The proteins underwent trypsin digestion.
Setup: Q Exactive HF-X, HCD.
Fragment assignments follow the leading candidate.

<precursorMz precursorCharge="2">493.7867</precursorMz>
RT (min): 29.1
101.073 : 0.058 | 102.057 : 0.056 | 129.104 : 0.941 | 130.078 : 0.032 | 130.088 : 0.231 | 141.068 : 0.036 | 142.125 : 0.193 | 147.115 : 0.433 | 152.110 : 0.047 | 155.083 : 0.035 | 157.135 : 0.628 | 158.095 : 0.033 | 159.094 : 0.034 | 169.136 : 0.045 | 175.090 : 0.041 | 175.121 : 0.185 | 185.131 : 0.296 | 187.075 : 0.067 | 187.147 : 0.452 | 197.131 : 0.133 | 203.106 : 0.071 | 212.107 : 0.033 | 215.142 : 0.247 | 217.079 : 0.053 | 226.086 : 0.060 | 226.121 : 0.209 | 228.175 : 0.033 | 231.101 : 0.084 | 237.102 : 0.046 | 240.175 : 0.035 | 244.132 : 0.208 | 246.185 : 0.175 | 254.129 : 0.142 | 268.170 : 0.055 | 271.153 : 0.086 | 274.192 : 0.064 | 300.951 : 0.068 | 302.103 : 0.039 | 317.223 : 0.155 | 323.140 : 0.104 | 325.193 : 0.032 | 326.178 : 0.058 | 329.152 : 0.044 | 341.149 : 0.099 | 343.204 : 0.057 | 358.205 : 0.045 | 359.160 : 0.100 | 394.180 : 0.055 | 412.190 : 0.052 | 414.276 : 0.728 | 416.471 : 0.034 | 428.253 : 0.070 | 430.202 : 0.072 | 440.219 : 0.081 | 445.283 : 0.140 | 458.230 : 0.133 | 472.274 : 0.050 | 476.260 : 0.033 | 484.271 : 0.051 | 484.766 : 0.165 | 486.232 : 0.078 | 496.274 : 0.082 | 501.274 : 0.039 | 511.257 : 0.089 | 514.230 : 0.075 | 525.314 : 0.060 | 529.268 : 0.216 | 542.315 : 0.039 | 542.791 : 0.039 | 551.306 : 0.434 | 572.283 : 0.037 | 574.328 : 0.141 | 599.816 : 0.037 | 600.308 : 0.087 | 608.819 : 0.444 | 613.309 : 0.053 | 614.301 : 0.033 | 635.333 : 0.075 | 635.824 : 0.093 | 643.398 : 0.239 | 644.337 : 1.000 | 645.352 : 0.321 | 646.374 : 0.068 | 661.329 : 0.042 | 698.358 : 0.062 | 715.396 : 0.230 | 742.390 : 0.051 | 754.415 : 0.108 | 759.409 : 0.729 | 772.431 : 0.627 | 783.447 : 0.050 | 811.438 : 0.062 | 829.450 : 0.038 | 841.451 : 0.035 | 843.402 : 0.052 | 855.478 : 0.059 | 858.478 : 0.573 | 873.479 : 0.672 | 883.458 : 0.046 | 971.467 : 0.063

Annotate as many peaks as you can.
147.115: y1
246.185: y2
317.223: y3
445.283: y4
574.328: y5
759.409: y7
858.478: y8
228.175: b2
129.104: y1-H2O
130.088: y1-NH3
428.253: y4-NH3
742.390: y7-NH3
841.451: y8-NH3
325.193: b3-NH3
329.152: AEQ internal
101.073: immonium Q
102.057: immonium E

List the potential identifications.
KVNAEQAVK
Certainty: 0.90
Alternatives: ITETQPGIK, probability 0.05

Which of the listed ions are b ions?
b2.

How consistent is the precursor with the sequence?
The expected m/z is 493.7851, making the error +3.2 ppm.

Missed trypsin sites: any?
Cleavage was missed after K1, for a total of 1.

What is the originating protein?
Phosphoenolpyruvate-protein phosphotransferase (ptsP, A0AB35G1P4, Leuconostoc gelidum), residues 98 to 106 (shared; other genes: 1).